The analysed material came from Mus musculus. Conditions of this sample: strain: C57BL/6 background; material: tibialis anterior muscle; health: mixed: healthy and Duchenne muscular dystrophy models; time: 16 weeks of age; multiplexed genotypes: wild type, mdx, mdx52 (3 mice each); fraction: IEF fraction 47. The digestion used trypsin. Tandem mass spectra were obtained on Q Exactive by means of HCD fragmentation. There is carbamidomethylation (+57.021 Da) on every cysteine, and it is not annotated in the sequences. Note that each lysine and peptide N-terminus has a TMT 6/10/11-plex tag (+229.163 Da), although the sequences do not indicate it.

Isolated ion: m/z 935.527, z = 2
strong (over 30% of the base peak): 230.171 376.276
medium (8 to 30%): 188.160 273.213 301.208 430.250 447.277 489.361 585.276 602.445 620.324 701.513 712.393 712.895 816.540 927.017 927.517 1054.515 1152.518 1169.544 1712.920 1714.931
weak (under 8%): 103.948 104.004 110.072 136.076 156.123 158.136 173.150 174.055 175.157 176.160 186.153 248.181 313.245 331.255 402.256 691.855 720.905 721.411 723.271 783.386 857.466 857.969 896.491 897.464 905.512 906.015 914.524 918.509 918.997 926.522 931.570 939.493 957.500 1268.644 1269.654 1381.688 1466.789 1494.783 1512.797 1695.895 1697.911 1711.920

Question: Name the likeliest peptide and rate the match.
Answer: AEW[+3.9949]YRDDVLLK 90%

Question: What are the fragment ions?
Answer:
230.171	cleaved tag
376.276	y1
701.513	y4
489.361	y2
1169.544	b7
927.517	precursor-NH3^2+ M+1
301.208	b1
620.324	b3
927.017	precursor-NH3^2+
602.445	y3
430.250	b2
712.895	y9-NH3^2+ M+1
816.540	y5
273.213	a1
585.276	b7^2+
712.393	y9-NH3^2+
1054.515	b6
1152.518	b7-NH3
721.411	y9^2+ M+1
402.256	a2
720.905	y9^2+
931.570	y6
939.493	b5
783.386	b4
1494.783	b10
1466.789	a10
136.076	immonium Y
1381.688	b9
926.522	precursor-H2O^2+

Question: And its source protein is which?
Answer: Myomesin 2 (Myom2, Q14BI5), residues 314 to 324.

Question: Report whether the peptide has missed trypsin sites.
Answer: 1 missed, following R5.

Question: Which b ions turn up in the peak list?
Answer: b1, b2, b3, b4, b5, b6, b7, b9 and b10.